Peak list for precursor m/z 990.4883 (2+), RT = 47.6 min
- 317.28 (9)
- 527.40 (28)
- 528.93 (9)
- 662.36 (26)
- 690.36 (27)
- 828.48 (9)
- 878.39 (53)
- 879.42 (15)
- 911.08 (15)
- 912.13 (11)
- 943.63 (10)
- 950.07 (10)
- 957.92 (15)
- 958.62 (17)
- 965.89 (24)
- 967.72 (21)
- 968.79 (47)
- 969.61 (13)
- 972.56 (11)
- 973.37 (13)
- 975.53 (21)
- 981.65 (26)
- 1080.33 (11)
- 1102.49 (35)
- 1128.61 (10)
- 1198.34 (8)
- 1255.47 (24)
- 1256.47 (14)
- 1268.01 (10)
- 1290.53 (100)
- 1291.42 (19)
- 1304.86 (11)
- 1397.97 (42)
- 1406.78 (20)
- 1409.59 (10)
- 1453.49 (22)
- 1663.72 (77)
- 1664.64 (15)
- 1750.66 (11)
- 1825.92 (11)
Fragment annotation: b1 317.28 | b3 527.40 | y5 or a4 662.36 | b4 690.36 | y7 878.39 | y7 13C 879.42 | precursor-18^2+ 981.65 | y9 1080.33 | b8 1102.49 | y11 1290.53 | y11 13C 1291.42 | y12 1453.49 | y14 1663.72 | y14 13C 1664.64
Best candidate: (tmt)-SPIYPLSDSETSAC(nem)R
Assignment confidence: 90%
Calculated monoisotopic mass: 1978.9509 Da
Bonds covered: 5 of 14
Protein: DENN domain-containing protein 2B (Dennd2b, Q924W7)
Measured neutral mass: 1978.962 Da
Residues the ladder does not order: P2-I3, P5-L6, S7-D8, S9-R15

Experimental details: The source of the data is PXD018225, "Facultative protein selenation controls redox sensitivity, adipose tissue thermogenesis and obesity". Species sampled: Mus musculus. The protease used was trypsin. Instrument used: LTQ Orbitrap Velos. Fragmentation used: CID. The fragment scans are low resolution (about ±0.5 m/z).